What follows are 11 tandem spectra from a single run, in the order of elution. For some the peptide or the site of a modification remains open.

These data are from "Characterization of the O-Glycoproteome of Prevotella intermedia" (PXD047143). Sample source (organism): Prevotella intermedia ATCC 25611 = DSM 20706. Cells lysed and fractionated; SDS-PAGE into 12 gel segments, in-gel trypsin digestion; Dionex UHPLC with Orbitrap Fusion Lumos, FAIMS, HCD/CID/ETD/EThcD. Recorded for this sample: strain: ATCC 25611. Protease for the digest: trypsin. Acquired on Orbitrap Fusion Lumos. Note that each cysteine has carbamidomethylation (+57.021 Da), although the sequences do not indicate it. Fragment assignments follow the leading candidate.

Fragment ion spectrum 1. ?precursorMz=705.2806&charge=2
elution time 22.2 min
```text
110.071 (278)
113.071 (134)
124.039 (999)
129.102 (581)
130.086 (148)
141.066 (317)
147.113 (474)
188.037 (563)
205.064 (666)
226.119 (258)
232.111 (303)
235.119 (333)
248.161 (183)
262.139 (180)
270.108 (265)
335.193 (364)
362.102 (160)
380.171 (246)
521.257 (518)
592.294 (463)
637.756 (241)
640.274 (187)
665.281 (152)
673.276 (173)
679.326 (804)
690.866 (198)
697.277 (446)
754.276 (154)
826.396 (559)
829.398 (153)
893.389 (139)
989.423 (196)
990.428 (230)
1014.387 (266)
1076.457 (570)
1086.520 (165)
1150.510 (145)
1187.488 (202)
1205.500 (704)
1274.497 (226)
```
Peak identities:
147.11: y1
248.16: y2
335.19: y3
521.26: y5
592.29: y6
679.33: y7
826.40: y8
989.42: y9
1076.46: y10
1205.50: y11
205.06: b2
129.10: y1-H2O
130.09: y1-NH3
1187.49: y11-H2O
141.07: b2-CH4SO
270.11: b3-CH4SO
754.28: b7-CH4SO
990.43: y9 isotope
Hits:
#1 GM(+15.99)ESM(+31.99)FSAGESTK: 0.90
Chemical formula: C55H88N14O25S2
Taxon: Prevotella intermedia

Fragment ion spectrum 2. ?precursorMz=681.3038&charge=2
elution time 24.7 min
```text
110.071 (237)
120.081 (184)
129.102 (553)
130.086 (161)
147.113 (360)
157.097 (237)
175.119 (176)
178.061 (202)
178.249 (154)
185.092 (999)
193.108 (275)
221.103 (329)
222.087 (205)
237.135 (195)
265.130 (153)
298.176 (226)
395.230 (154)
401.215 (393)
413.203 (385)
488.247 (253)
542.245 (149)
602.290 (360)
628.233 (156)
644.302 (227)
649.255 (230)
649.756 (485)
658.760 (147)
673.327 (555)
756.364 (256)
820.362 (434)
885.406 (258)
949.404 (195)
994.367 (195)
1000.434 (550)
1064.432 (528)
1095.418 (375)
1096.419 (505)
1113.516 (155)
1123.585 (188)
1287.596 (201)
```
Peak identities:
175.12: y1
401.22: y3
488.25: y4
602.29: y5
673.33: y6
820.36: y7
949.40: y8
1064.43: y9
185.09: b2
298.18: b3
413.20: b4
542.25: b5
756.36: y7-CH4SO
885.41: y8-CH4SO
1000.43: y9-CH4SO
1113.52: y10-CH4SO
157.10: a2
Hits:
#1 (+26.02)-TGLDEM(+15.99)ANSPER: 0.90

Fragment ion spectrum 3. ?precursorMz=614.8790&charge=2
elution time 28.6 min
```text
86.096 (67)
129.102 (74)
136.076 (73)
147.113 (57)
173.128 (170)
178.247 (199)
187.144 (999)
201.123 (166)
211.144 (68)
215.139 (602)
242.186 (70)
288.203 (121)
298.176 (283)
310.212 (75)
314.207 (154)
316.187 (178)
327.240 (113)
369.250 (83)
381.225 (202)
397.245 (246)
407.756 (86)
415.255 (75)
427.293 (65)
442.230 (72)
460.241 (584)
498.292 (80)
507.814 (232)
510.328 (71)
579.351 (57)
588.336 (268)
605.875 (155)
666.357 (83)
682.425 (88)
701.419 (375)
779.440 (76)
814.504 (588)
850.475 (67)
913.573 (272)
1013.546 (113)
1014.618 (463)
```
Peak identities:
147.11: y1
460.24: y4
588.34: y5
701.42: y6
814.50: y7
407.76: y7++
913.57: y8
1014.62: y9
507.81: y9++
215.14: b2
316.19: b3
415.26: b4
129.10: y1-H2O
442.23: y4-H2O
298.18: b3-H2O
397.25: b4-H2O
510.33: b5-H2O
187.14: a2
605.88: precursor-H2O++
173.13: internal-TV-CO
201.12: internal-TV
242.19: internal-IK
314.21: internal-LTV
427.29: internal-LTVI
86.10: imm. L/I
Hits:
#1 TLTVIIKPTDK: 0.99
Chemical formula: C56H101N13O17

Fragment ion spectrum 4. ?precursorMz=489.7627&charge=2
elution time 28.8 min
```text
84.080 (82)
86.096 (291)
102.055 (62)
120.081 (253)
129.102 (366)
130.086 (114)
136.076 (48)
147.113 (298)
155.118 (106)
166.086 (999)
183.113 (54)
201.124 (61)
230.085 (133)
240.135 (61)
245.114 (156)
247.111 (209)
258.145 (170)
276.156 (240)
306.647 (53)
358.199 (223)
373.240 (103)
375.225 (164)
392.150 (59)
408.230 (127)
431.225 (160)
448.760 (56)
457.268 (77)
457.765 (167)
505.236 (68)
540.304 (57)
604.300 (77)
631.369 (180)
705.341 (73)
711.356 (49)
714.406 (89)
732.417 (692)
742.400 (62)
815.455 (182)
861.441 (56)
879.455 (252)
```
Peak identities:
147.11: y1
276.16: y2
375.23: y3
631.37: y5
732.42: y6
879.46: y7
247.11: b2
604.30: b5
129.10: y1-H2O
130.09: y1-NH3
258.15: y2-H2O
358.20: y3-NH3
714.41: y6-H2O
815.46: y7-CH4SO
861.44: y7-H2O
431.23: y7-H2O++
183.11: b2-CH4SO
540.30: b5-CH4SO
457.77: precursor-CH4SO++
245.11: internal-TE(+14.02)
392.15: internal-M(+15.99)TE(+14.02)
457.27: internal-TE(+14.02)LV
505.24: internal-M(+15.99)TE(+14.02)L
84.08: imm. K-NH3
86.10: imm. L/I
102.06: imm. E
Hits:
#1 VM(+15.99)TE(+14.02)LVEK: 0.90
Chemical formula: C42H75N9O15S

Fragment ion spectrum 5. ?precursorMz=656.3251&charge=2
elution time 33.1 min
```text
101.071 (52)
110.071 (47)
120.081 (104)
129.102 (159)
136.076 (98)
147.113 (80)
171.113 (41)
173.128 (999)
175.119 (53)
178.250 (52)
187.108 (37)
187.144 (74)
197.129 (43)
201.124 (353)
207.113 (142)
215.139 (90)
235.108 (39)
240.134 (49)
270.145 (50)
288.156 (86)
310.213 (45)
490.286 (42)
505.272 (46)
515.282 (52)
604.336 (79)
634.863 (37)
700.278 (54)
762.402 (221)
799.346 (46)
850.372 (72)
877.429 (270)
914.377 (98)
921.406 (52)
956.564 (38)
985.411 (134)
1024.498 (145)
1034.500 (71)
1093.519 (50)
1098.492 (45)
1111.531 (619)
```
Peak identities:
147.11: y1
490.29: y4
604.34: y5
762.40: y7
877.43: y8
1024.50: y9
1111.53: y10
201.12: b2
288.16: b3
129.10: y1-H2O
1093.52: y10-H2O
270.15: b3-H2O
173.13: a2
187.11: internal-VS
207.11: internal-SF-CO
235.11: internal-SF
120.08: imm. F
Hits:
#1 TVSFDGTNSLE(+14.02)K: 0.85
Chemical formula: C56H90N14O22
Taxon: Prevotella intermedia

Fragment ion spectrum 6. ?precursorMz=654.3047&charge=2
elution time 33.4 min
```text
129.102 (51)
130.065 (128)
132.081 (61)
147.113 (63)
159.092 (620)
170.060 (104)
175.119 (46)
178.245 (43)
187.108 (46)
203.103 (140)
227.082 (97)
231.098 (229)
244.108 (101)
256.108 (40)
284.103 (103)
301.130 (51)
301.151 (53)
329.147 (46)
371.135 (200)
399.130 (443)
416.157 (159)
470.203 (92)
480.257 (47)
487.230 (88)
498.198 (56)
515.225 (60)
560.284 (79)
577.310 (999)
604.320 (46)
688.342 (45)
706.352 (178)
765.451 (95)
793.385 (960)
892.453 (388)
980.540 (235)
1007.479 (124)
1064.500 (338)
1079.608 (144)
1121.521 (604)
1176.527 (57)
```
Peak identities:
175.12: y1
480.26: y4
577.31: y5
706.35: y6
793.39: y7
892.45: y8
1007.48: y9
1064.50: y10
1121.52: y11
244.11: b2
301.13: b3
416.16: b4
515.23: b5
560.28: y5-NH3
688.34: y6-H2O
487.23: a5
187.11: internal-VS
329.15: internal-GGDV
159.09: imm. W
Hits:
#1 WGGDVSEPGFTR: 0.99
Chemical formula: C58H82N16O19

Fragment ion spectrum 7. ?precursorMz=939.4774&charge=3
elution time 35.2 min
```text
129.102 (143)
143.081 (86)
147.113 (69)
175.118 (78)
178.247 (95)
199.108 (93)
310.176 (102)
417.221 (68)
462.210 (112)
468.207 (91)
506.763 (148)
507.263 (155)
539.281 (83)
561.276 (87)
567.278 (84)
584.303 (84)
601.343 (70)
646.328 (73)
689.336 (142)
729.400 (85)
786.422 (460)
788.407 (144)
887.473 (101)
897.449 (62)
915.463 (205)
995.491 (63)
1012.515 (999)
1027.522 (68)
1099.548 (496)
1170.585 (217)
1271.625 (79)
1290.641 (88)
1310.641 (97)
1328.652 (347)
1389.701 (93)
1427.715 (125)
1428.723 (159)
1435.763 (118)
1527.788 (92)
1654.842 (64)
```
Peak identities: no ion series assigned
Hits: unassigned

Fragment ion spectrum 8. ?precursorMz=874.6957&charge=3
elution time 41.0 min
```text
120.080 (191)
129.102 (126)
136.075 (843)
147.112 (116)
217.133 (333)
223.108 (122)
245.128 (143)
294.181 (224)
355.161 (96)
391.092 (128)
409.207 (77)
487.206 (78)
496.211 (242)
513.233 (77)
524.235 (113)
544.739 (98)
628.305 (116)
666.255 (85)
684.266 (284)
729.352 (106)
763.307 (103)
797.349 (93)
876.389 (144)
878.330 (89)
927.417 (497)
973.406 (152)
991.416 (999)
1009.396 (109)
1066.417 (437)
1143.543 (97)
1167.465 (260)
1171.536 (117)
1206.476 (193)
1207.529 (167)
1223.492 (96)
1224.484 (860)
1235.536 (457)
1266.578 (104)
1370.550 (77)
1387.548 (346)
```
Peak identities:
147.11: y1
294.18: y2
409.21: y3
524.24: y4
684.27: y5
797.35: y6
1009.40: y8
1066.42: y9
1167.47: y10
1224.48: y11
1387.55: y12
628.31: b5
729.35: b6
876.39: b7
991.42: b8
496.21: b8++
544.74: b9++
1235.54: b10
129.10: y1-H2O
666.26: y5-H2O
1206.48: y11-H2O
927.42: b8-CH4SO
973.41: b8-H2O
487.21: b8-H2O++
1171.54: b10-CH4SO
217.13: internal-PF-CO
245.13: internal-PF
391.09: internal-CDD
120.08: imm. F
136.08: imm. Y
Hits:
#1 IDRNETM(+15.99)DPFYGTGDD(-18.01)ICDDFK: 0.45
#2 IDRNETM(+15.99)DPFYGTGD(-18.01)DICDDFK: 0.45
Taxon: Prevotella intermedia

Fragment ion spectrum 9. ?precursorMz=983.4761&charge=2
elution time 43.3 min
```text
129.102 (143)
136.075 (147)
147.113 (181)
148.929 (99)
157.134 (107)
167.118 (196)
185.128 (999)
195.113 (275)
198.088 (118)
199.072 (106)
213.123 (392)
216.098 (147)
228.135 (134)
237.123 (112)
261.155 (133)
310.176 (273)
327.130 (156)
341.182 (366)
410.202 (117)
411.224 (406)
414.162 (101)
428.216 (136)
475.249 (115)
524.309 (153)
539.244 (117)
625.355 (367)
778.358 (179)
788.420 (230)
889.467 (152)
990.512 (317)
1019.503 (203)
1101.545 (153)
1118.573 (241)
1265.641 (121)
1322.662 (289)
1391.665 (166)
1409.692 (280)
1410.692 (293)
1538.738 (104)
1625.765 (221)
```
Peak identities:
147.11: y1
310.18: y2
411.22: y3
524.31: y4
625.36: y5
788.42: y6
889.47: y7
990.51: y8
1118.57: y9
1265.64: y10
1322.66: y11
1409.69: y12
1538.74: y13
1625.77: y14
213.12: b2
341.18: b3
428.22: b4
129.10: y1-H2O
1101.55: y9-NH3
195.11: b2-H2O
410.20: b4-H2O
539.24: b5-H2O
185.13: a2
198.09: internal-QS-H2O
216.10: internal-QS
228.14: internal-VQ
136.08: imm. Y
1410.69: y12 isotope
Hits:
#1 (+42.01)-AVQSESGFQTTYTLTYK: 0.80

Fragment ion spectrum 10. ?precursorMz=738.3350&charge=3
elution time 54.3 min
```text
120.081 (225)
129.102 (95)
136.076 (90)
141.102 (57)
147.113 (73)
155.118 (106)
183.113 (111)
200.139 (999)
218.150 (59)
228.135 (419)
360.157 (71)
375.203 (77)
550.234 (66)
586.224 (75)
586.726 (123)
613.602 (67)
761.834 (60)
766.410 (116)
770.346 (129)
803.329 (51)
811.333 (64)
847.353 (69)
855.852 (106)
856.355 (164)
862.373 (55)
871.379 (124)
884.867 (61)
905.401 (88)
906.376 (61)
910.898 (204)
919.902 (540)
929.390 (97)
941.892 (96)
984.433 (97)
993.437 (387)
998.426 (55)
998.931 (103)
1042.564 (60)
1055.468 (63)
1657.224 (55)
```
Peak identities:
147.11: y1
218.15: y2
766.41: y7
1042.56: y9
770.35: y13++
871.38: y15++
919.90: y16++
613.60: y16+++
993.44: y17++
228.14: b2
375.20: b3
129.10: y1-H2O
761.83: y13-NH3++
862.37: y15-H2O++
910.90: y16-H2O++
984.43: y17-H2O++
200.14: a2
120.08: imm. F
136.08: imm. Y
Hits:
#1 NIFPSDALCDYLYSNALAK, carrying a calcium ion in place of two protons (+37.947 Da) at an undetermined site: 0.40

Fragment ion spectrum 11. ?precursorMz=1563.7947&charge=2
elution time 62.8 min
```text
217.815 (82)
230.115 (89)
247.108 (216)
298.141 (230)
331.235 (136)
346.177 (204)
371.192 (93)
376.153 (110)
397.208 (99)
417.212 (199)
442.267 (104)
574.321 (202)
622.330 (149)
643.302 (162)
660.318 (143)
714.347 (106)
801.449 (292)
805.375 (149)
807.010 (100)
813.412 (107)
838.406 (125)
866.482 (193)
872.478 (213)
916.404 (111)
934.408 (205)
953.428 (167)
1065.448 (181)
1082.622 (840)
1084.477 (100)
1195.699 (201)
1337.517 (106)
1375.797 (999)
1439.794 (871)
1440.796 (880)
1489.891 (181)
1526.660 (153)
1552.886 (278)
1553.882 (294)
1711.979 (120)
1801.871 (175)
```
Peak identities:
331.24: y3
574.32: y5
801.45: y7
872.48: y8
1082.62: y10
1195.70: y11
1439.79: y13
1552.89: y14
660.32: b6
442.27: y4-H2O
1375.80: y13-CH4SO
643.30: b6-NH3
805.38: b7-H2O
934.41: b8-H2O
1065.45: b9-H2O
230.12: internal-QT
371.19: internal-IEQ
1440.80: y13 isotope
1553.88: y14 isotope
Hits:
#1 STIEQTYEMYSQILPM(+15.99)LPLANINELAK: 0.85
Chemical formula: C139H224N32O45S2